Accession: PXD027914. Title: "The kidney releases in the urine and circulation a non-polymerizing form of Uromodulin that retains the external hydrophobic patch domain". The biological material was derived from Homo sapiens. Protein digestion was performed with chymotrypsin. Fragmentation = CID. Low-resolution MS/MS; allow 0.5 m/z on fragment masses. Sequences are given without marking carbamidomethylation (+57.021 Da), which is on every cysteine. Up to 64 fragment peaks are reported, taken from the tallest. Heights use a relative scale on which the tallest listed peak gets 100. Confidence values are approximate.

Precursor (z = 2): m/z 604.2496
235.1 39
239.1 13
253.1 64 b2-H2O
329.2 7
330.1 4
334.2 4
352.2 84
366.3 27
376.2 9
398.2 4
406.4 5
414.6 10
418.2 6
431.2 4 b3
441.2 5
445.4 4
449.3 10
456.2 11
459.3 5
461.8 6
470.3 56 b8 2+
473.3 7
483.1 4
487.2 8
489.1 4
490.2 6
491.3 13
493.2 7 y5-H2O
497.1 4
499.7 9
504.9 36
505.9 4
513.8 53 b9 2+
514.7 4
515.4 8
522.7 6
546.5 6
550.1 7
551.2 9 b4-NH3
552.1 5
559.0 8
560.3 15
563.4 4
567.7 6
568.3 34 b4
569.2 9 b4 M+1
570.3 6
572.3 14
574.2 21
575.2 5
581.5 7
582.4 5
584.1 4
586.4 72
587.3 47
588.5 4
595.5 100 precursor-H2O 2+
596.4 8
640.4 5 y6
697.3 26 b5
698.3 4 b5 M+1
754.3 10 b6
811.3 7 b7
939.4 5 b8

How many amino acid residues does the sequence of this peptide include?
10 residues.

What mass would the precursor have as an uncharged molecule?
1206.485 Da, which is the difference m/z − 1.00728 multiplied by 2.

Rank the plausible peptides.
NRCHEGGQSY, 99%

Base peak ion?
Peak at m/z 595.5, assigned precursor-H2O 2+: the whole peptide after loss of water.